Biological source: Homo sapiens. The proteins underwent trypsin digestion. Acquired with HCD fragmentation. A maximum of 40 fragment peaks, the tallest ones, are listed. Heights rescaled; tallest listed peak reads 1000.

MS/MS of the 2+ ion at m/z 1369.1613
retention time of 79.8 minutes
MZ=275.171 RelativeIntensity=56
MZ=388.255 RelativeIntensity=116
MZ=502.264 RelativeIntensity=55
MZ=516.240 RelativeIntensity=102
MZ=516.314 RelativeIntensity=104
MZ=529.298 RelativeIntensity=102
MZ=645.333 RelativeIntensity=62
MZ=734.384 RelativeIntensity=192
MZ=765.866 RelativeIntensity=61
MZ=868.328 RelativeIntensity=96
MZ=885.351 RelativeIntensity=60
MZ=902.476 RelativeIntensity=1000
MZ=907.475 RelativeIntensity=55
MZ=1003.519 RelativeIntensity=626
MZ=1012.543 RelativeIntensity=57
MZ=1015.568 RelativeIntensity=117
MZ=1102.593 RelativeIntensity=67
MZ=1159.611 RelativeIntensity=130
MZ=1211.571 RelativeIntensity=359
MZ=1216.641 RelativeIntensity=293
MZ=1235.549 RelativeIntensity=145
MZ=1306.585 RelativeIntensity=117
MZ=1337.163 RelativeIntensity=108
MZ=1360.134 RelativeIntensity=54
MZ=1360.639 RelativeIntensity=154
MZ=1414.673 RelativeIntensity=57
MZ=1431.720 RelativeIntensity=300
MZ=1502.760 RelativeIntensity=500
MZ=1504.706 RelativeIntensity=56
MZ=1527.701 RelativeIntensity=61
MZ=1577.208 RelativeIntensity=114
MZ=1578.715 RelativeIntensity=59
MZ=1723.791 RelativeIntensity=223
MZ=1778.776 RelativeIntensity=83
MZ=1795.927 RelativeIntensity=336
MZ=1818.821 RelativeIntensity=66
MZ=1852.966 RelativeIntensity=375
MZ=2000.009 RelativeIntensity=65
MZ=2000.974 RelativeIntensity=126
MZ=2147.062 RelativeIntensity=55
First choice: FNNSQFM(+15.99)GPPVASQGGSLPASMQLQK (very high)
Mods: oxidation on M7 | Calculated monoisotopic mass: 2736.3000 Da | Mass error: +2.9 ppm | Matched intensity: 67% | Backbone bonds with an ion: 15 of 25 | Source protein: Cbp/p300-interacting transactivator 2 (CITED2, Q99967) | Location: 93-118 | Protein's organism: Homo sapiens
Annotation: 275.17 = y2 | 388.26 = y3 | 516.31 = y4 | 734.38 = y6 | 868.33 = b7-NH3 | 885.35 = b7 | 902.48 = y8 | 1015.57 = y9 | 1102.59 = y10 | 1159.61 = y11 | 1216.64 = y12 | 1235.55 = b11 | 1306.59 = b12 | 1337.16 = prec-CH4SO++ | 1360.13 = prec-H2O++ | 1360.64 = prec-NH3++ | 1431.72 = y14 | 1502.76 = y15 | 1578.72 = b15 | 1795.93 = y18 | 1818.82 = b18-NH3 | 1852.97 = y19 | 2000.01 = y20 | 2147.06 = y21